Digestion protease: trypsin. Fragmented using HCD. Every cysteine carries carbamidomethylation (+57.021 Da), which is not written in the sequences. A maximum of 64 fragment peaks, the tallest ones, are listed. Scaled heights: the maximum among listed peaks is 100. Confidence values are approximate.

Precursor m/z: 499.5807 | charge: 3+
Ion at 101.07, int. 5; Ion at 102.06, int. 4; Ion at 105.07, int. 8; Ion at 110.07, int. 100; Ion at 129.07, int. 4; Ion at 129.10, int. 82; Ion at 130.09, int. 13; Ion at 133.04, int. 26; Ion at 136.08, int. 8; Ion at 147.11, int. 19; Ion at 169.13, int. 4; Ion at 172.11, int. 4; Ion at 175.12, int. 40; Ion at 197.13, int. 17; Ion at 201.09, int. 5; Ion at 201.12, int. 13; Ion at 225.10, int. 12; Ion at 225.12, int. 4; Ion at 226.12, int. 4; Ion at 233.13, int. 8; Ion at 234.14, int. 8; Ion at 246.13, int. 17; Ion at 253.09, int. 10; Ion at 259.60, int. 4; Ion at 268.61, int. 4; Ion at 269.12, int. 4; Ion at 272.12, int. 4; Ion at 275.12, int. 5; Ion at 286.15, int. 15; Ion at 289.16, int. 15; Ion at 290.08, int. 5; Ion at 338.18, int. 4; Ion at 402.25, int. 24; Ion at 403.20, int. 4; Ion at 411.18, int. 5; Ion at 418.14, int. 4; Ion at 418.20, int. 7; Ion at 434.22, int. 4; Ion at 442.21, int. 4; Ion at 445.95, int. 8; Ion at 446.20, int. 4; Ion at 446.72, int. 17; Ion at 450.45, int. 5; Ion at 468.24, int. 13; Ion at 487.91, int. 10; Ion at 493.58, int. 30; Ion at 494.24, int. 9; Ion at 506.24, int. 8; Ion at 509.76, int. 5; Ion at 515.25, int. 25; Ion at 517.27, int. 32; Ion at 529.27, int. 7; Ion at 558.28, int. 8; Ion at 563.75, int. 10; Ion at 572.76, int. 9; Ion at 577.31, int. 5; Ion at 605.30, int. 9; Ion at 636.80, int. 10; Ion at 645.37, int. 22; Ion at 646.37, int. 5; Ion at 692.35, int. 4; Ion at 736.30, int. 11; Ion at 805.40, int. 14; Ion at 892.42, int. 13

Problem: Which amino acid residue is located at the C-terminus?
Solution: Arginine, R.

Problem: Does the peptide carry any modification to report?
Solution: Yes, report cyclisation to pyroglutamate on the N-terminus.

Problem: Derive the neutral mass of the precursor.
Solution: 1495.720 Da; that is (m/z − 1.00728) times 3.

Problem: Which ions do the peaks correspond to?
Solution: 110.07 [immonium H], 175.12 [y1], 517.27 [y4], 493.58 [p-H2O^3], 133.04 [immonium C(cam)], 515.25 [y8^2], 402.25 [y3], 645.37 [y5], 197.13 [a2], 446.72 [y7^2], 805.40 [y6], 468.24 [b4], 892.42 [y7], 225.10 [int. HS], 253.09 [int. DH], 636.80 [y10^2], 563.75 [y9-H2O^2], 572.76 [y9^2], 605.30 [b5], 506.24 [y8-H2O^2], 101.07 [immonium Q], 577.31 [a5], 692.35 [b6], 225.12 [b2], 403.20 [y6^2]

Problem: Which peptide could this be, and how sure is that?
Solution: (pyro)-QLKDHSCKDNIR, 99%

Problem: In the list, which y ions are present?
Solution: y1, y3, y4, y5, y6, y7, y8, y9 and y10.